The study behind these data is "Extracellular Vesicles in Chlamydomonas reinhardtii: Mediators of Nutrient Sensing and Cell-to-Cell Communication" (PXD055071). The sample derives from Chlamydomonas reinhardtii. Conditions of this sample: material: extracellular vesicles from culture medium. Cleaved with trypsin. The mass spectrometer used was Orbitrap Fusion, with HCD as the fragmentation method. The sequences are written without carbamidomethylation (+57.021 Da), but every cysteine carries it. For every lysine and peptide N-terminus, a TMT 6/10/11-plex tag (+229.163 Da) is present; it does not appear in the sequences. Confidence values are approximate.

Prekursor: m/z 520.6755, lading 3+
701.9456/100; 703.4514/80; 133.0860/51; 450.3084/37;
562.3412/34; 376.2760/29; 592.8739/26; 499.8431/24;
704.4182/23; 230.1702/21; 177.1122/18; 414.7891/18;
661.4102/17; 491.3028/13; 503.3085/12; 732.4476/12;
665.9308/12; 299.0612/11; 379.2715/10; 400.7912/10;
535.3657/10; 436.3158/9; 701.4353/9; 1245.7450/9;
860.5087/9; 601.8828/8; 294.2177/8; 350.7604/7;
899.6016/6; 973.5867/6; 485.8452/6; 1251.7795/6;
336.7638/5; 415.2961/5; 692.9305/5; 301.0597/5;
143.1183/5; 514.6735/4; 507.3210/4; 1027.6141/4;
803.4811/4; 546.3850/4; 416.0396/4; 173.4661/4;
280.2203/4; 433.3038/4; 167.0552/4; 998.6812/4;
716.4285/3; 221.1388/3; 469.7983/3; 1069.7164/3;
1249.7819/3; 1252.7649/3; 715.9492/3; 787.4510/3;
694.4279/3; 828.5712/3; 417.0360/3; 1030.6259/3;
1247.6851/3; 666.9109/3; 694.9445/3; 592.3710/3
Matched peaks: 376.2760 = y1 +K; 491.3028 = y2 +D; 562.3412 = y3 +A; 661.4102 = y4 +V; 732.4476 = y5 +A; 803.4811 = y6 +A; 860.5087 = y7 +G; 973.5867 = y8 +L; 294.2177 = b1^2 +K; 350.7604 = b2^2 +L; 379.2715 = b3^2 +G; 828.5712 = b4 +A; 414.7891 = b4^2; 899.6016 = b5 +A; 450.3084 = b5^2; 998.6812 = b6 +V; 499.8431 = b6^2; 1069.7164 = b7 +A; 535.3657 = b7^2; 592.8739 = b8^2 +D; 514.6735 = precursor-18^3; 230.1702 = tag ion
Call: KLGAAVADK (prob. 99%)
Elemental formula: C62[13C]12H129N14[15N]3O18; Mass error: +2.0 ppm; Matched intensity: 40%; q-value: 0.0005; Species: Chlamydomonas reinhardtii; Observed mass: 1559.005 Da; Order not shown by the fragments: none